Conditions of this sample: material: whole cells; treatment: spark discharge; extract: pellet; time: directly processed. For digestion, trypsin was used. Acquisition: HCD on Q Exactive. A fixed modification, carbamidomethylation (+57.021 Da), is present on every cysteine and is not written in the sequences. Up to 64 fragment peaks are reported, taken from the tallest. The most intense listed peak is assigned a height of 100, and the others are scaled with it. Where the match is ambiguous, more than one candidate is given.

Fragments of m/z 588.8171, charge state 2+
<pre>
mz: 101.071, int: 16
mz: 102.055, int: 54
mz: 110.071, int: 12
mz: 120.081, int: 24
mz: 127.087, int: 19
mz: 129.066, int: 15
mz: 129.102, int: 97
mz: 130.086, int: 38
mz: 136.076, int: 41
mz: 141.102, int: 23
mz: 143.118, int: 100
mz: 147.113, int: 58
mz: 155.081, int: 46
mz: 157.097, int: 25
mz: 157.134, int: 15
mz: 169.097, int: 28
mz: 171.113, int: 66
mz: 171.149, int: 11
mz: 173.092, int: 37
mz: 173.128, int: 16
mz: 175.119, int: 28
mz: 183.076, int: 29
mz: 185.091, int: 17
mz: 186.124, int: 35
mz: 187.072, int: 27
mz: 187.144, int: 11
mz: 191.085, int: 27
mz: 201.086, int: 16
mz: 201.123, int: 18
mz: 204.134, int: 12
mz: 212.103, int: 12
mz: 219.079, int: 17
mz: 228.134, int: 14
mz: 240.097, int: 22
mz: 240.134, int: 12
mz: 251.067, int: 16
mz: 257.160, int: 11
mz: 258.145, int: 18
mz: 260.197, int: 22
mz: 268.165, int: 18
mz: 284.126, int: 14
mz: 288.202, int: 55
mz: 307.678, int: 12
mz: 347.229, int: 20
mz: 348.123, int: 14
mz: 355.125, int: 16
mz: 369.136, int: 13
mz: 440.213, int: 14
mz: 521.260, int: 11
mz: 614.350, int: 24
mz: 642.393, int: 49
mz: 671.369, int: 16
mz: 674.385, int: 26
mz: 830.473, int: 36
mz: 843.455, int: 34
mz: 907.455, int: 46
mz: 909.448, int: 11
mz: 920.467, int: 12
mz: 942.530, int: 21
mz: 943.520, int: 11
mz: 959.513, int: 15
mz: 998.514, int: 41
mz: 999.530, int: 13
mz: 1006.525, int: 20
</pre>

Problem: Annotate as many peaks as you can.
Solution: 102.055 [imm E], 129.102 [y1-18], 130.086 [y1-17], 143.118 [a2], 147.113 [y1], 171.113 [b2], 260.197 [y2], 347.229 [y3], 843.455 [y8-64], 907.455 [y8], 942.530 [y9-64], 1006.525 [y9]

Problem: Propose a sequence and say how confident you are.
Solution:
1. AVVGNM[+15.9949]LESLK | confident

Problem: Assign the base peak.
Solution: The peak at m/z 143.118 comes from a2, that is, the first 2 residues (AV), charge 1+, minus CO.

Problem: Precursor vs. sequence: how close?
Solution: The mass error is -2.0 ppm, as the calculated m/z is 588.8183.

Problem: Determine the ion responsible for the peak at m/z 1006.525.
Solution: m/z 1006.525 is y9: the last 9 residues (VGNMLESLK), charge 1+.